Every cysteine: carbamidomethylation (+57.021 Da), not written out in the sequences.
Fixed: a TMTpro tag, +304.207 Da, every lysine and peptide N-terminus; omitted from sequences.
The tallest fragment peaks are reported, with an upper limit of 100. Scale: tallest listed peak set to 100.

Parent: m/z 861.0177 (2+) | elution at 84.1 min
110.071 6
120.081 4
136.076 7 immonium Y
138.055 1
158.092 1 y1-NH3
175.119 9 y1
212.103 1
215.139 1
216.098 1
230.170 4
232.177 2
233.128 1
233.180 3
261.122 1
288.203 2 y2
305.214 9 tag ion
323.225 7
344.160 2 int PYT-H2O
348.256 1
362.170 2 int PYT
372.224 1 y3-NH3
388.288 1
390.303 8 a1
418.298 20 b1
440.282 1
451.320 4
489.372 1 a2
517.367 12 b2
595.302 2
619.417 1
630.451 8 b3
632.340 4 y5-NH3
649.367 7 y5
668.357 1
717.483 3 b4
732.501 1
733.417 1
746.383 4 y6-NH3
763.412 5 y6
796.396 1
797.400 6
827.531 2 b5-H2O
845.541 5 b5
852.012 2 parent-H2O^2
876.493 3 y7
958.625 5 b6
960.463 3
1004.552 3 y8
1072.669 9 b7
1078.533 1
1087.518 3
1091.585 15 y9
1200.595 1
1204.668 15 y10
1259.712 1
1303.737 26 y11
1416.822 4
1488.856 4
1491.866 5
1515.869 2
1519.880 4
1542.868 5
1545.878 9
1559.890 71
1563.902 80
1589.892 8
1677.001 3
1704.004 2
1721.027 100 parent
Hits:
- IVISQLNPYTLR, almost certain
Modified residues: only the fixed ones
Elemental formula: C73[13C]7H134N18[15N]2O21
Calculated monoisotopic mass: 1720.0208 Da
Precursor mass error: +0.0 ppm
Bonds covered: 9 of 11
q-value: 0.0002
Precursor neutral mass: 1720.021 Da
Order not shown by the fragments: P8-T10

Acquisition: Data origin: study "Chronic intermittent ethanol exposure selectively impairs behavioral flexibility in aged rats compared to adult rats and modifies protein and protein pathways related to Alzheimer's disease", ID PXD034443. The sample is from Rattus norvegicus. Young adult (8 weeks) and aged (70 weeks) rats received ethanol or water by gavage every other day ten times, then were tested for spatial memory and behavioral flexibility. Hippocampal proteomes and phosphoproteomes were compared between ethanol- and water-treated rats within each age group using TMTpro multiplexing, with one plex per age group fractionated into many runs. The digesting enzyme was trypsin. The data come from Q Exactive HF.